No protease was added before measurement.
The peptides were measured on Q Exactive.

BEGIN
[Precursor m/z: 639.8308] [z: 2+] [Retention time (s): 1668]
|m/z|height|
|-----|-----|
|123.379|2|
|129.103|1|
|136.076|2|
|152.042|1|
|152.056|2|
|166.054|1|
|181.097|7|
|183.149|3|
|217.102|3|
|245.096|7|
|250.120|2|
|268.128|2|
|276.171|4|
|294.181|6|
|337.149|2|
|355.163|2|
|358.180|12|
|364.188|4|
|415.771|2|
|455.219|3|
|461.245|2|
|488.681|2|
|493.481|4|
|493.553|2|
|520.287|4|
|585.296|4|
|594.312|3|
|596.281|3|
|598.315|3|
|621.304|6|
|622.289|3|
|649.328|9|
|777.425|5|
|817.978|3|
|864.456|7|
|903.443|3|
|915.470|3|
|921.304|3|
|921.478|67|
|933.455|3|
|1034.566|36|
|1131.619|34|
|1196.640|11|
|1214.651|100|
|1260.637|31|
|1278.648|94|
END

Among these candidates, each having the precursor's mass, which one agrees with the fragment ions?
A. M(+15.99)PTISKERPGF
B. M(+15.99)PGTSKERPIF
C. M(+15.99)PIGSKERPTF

M(+15.99)PIGSKERPTF (C).

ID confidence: 0.99
Marked peaks: 1278.648 (p); 921.478 (y8); 1034.566 (y9); 1131.619 (y10); 358.180 (b3); 649.328 (y5); 864.456 (y7); 245.096 (b2); 181.097 (b2-CH4SO); 294.181 (b3-CH4SO); 777.425 (y6); 520.287 (y4); 364.188 (y3); 915.470 (b8); 217.102 (a2); 461.245 (y8++)